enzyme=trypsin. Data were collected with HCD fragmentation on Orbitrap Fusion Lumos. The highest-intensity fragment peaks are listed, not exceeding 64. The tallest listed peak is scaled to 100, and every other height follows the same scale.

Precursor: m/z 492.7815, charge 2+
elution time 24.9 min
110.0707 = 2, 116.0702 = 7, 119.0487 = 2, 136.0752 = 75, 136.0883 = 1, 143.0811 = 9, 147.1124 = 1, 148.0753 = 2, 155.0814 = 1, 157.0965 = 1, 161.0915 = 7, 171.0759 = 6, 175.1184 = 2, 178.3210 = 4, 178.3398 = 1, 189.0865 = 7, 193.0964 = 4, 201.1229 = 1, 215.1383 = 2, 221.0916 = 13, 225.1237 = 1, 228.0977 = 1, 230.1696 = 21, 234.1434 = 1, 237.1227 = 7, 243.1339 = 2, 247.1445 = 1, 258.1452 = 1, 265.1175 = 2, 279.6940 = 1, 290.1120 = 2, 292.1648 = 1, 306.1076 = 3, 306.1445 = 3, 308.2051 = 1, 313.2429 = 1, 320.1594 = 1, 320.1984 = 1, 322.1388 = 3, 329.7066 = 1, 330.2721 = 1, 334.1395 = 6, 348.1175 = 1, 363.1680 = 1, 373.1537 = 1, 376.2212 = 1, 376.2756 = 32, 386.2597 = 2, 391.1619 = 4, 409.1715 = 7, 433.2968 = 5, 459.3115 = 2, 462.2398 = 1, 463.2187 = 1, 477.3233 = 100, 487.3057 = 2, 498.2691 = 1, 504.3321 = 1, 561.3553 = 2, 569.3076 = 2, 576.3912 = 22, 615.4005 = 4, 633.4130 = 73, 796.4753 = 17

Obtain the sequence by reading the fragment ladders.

The precursor ion (m/z 492.7815, charge 2+) has a neutral mass of 983.548 Da.

y-ion ladder, read starting at the C-terminus, from H2O plus a proton (19.018):
y1 376.2756: +357.2578 = K(+229.16)
y2 477.3233: +101.0477 = T
y3 576.3912: +99.0679 = V
y4 633.4130: +57.0218 = G
y5 796.4753: +163.0623 = Y
Last y ion to whole peptide (MH+): 188.08 = a gap that may be G + M, or S + T (this step gives no order)

In the b series, reading runs from the N-terminus and begins at a proton (1.007):
b2 189.0865: +188.0792 = a gap that may be G + M, or S + T (this step gives no order)
b4 409.1715: +220.0850 = a gap that may be G + Y (this step gives no order)
From the final b ion to the whole peptide (MH+ minus water): 557.37 = a gap that this step does not resolve

From these steps alone: [188.0792]YGVTK[TMT6plex].

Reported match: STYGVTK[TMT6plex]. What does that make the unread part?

188.0792 = ST (calculated 188.080)
Whole peptide: calculated 983.549 Da, measured 983.548.

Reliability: 0.98
Annotated peaks: 136.0752 Imm-Y | 157.0965 internal-GV | 161.0915 a2 | 171.0759 b2-H2O | 189.0865 b2 | 193.0964 internal-YG-CO | 201.1229 internal-VT | 221.0916 internal-YG | 230.1696 whole tag | 237.1227 internal-TY-CO | 258.1452 internal-GVT | 265.1175 internal-TY | 308.2051 y4-H2O²⁺ | 320.1594 internal-YGV | 322.1388 internal-TYG | 334.1395 b3-H2O | 376.2756 y1 | 391.1619 b4-H2O | 409.1715 b4 | 459.3115 y2-H2O | 477.3233 y2 | 576.3912 y3 | 615.4005 y4-H2O | 633.4130 y4 | 796.4753 y5